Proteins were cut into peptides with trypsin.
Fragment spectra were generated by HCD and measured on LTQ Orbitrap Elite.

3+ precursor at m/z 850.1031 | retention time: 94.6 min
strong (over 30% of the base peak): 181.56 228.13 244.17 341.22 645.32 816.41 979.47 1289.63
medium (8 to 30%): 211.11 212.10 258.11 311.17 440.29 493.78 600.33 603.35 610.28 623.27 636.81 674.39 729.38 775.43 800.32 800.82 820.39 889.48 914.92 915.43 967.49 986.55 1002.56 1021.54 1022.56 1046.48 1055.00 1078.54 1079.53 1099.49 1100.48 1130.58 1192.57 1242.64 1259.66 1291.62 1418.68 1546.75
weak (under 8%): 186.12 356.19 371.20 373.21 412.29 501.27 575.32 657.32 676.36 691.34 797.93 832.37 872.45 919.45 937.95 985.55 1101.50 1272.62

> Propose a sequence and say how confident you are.
VQLVYATNIQEPNVYSEVQEPK (near certain)

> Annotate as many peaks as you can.
mz,ion
645.32,y(11)²⁺
979.47,y(8)
1289.63,y(11)
228.13,b(2)
816.41,y(7)
341.22,b(3)
244.17,y(2)
440.29,b(4)
212.10,int PN
1002.56,b(9)
1418.68,y(12)
311.17,int PNV
1078.54,y(9)
889.48,b(8)
603.35,b(5)
729.38,y(6)
1046.48,y(18)-NH3²⁺
258.11,int QE
1259.66,b(11)
600.33,y(5)
1192.57,y(10)
1242.64,b(11)-NH3
674.39,b(6)
775.43,b(7)
636.81,y(11)-NH3²⁺
211.11,b(2)-NH3
1055.00,y(18)²⁺
1546.75,y(13)
373.21,y(3)
501.27,y(4)
1272.62,y(11)-NH3
872.45,b(8)-NH3
412.29,a(4)
356.19,int NIQ
937.95,y(16)²⁺

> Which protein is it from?
Leupaxin (Lpxn, Q99N69), residues 58 to 79.

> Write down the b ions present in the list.
b2, b3, b4, b5, b6, b7, b8, b9 and b11.

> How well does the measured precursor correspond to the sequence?
From the calculated m/z, 850.1025, an error of +0.7 ppm follows.

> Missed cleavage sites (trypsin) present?
No, none.